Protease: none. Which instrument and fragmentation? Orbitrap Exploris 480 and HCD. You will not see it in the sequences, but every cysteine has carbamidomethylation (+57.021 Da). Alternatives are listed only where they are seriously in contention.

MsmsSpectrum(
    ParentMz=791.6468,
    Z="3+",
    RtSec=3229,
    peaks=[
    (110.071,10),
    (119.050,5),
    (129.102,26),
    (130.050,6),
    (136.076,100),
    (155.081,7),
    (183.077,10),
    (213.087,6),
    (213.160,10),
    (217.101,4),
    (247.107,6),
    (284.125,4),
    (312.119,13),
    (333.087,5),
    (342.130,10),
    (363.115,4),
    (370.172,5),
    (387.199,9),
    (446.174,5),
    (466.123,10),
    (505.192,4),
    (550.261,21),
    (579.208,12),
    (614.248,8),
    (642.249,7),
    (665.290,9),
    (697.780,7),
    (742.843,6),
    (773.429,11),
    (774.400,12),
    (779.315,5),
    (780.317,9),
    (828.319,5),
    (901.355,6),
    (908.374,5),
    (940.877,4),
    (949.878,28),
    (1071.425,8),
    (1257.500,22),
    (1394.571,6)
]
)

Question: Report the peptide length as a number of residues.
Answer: 19 residues.

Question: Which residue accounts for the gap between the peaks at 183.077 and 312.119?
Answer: The residue matching the gap of 129.042 is glutamate (E), residue mass 129.043.

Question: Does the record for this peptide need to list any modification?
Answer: Yes. To be listed: cyclisation to pyroglutamate on the N-terminus.

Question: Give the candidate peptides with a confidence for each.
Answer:
  [-17.0265]-QAEYPDEYHGEYQDDYPRD: confident, 99%

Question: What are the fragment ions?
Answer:
387.199: y3
550.261: y4
665.290: y5
780.317: y6
908.374: y7
1071.425: y8
1257.500: y10
1394.571: y11
697.780: y11++
779.315: y12++
901.355: y14++
949.878: y15++
183.077: b2
312.119: b3
370.172: y3-NH3
446.174: y7-NH3++
940.877: y15-H2O++
155.081: a2
284.125: a3
213.087: int(PD)
342.130: int(PDE)
505.192: int(EYPD)
642.249: int(PDEYH)
110.071: H immonium
136.076: Y immonium

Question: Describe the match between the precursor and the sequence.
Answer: The computed m/z is 791.6453; the error is therefore +1.9 ppm.